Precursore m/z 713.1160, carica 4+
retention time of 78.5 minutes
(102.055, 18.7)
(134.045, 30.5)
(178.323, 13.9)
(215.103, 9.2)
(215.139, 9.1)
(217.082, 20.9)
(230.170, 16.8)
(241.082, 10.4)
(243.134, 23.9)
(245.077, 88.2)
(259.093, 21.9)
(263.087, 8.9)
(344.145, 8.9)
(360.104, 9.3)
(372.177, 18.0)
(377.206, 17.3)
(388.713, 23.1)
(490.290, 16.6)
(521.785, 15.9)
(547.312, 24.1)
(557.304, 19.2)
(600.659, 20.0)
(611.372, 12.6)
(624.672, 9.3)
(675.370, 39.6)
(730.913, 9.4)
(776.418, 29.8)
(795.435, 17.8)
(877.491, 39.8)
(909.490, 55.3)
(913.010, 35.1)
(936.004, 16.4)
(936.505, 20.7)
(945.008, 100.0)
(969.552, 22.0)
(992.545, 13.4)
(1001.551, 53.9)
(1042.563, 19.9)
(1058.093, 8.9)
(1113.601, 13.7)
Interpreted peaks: 134.045 y1 +D | 263.087 y2 +E | 377.206 b1 +[+229.1629]-M[+15.9949] | 490.290 b2 +L | 547.312 b3 +G | 675.370 b4 +Q | 776.418 b5 +T | 730.913 b9²⁺ | 795.435 b10²⁺ +E | 909.490 b12²⁺ +LD | 945.008 b13²⁺ +A | 1001.551 b14²⁺ +I | 1058.093 b15²⁺ +I | 245.077 y2-H2O | 360.104 y3-H2O | 611.372 b4-CH4SO | 936.004 b13-H2O²⁺ | 992.545 b14-H2O²⁺ | 1113.601 b16-H2O²⁺ | 215.103 internal-VD | 215.139 internal-EL-CO | 241.082 internal-EE-H2O | 243.134 internal-EL | 259.093 internal-EE | 344.145 internal-EVD | 372.177 internal-EEL | 102.055 E immonium | 230.170 intact tag | 936.505 b13-H2O²⁺ iso1
Possible sequences: {"[+229.1629]-M[+15.9949]LGQTPTK[+229.1629]EELDAIIEEVDED": "99%"}
PTMs: a TMT 6/10/11-plex tag on the N-terminus, oxidation on M1 and a TMT 6/10/11-plex tag on K8; Formula: C116[13C]8H203N25[15N]2O46S; Calculated monoisotopic mass: 2848.4305 Da; Intensity explained: 75%; Cleavages seen: 13 of 20; Taxon: Mus musculus; Order taken from the database: P6-E9, L11-D12, E16-D19

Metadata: The sample is from Mus musculus. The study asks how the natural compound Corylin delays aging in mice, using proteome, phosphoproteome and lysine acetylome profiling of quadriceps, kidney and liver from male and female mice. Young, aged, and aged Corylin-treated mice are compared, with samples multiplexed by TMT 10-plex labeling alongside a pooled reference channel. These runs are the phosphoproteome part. Digestion protease: trypsin. Analysis was carried out on Orbitrap Fusion Lumos.